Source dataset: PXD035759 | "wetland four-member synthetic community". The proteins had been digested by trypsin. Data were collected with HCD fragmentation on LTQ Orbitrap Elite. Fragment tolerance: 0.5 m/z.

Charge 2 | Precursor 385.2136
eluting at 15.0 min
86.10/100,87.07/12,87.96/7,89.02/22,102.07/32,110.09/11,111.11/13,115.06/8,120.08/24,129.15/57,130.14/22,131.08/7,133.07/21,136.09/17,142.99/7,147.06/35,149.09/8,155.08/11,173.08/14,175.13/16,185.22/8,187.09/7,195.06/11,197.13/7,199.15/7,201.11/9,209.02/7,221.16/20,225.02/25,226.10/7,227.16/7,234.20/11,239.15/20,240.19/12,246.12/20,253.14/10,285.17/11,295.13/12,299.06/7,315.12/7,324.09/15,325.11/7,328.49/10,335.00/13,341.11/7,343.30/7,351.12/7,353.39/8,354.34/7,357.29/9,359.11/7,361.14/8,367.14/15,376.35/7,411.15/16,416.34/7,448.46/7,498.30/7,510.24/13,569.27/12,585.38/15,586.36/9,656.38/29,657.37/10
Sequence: ISAHDVK (confidence 99%)
Formula: C33H56N10O11 | Monoisotopic mass: 768.4130 Da | Share of listed intensity explained: 26% | Neutral mass: 768.413 Da | Stretches of unproven order: none
Fragment matches: y1 at 147.06, y2 at 246.12, y3 at 361.14, y4 at 498.30, y5 at 569.27, y5(2+) at 285.17, y6 at 656.38, b2 at 201.11, y1-H2O at 129.15, y3-H2O at 343.30, a2 at 173.08, precursor-H2O(2+) at 376.35, immonium H at 110.09, y6 M+1 at 657.37